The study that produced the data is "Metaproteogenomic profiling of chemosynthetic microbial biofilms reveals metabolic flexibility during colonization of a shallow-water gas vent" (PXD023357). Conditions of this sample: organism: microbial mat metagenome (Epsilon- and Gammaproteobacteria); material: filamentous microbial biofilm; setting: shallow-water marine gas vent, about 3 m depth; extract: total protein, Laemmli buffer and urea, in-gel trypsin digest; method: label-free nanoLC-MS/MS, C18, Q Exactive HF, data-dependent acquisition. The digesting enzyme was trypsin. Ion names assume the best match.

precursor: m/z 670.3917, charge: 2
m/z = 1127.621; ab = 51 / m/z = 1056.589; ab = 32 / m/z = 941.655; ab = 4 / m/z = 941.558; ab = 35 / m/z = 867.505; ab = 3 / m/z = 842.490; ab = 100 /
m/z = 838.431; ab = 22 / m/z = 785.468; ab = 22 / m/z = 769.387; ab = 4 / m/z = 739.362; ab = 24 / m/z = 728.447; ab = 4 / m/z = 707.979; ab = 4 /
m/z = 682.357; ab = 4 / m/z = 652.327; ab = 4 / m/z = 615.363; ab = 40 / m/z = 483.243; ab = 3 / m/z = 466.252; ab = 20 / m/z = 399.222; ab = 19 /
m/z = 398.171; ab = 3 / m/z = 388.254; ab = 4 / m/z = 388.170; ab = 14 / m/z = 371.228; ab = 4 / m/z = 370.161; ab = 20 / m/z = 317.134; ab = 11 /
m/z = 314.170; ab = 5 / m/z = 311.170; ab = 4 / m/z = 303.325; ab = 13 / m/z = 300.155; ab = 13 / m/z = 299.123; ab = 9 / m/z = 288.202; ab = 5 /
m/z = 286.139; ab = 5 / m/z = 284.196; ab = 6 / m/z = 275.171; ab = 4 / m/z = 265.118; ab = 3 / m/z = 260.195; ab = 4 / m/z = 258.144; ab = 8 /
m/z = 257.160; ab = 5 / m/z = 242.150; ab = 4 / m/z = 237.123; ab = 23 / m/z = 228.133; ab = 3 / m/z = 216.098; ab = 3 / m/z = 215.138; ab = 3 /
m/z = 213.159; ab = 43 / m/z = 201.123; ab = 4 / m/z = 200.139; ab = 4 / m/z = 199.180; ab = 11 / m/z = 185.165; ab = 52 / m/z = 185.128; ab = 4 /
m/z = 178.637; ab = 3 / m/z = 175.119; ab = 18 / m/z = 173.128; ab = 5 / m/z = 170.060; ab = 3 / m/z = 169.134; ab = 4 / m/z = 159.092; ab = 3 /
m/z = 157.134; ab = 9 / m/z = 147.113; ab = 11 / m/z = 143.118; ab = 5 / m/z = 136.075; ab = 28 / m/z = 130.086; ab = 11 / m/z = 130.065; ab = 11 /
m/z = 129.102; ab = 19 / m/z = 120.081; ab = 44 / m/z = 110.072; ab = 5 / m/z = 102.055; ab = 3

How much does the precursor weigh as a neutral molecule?
Taking the proton mass 1.00728 off the m/z and then multiplying by 2 gives 1338.769 Da.

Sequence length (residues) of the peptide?
Number of residues: 13.

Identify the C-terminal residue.
R (arginine).

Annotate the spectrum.
y1 +R 175.119; y2 +I 288.202; y5 +PMV 615.363; y6 +L 728.447; y7 +G 785.468; y8 +G 842.490; y9 +V 941.558; y10 +D 1056.589; y11 +A 1127.621; b2 +VL 213.159; b3 +A 284.196; b4 +D 399.222; a2 185.165; a4 371.228; int LA-CO 157.134; int LA 185.128; int GGL 228.133; int ADV 286.139; int LAD 300.155

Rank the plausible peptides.
VLADVGGLPMVIR [high, 99%]

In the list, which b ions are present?
b2, b3 and b4.

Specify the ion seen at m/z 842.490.
The peak at m/z 842.490 belongs to y8, i.e. the last 8 residues (GGLPMVIR), charge 1+.

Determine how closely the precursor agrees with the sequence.
The expected m/z is 670.3919, making the error -0.4 ppm.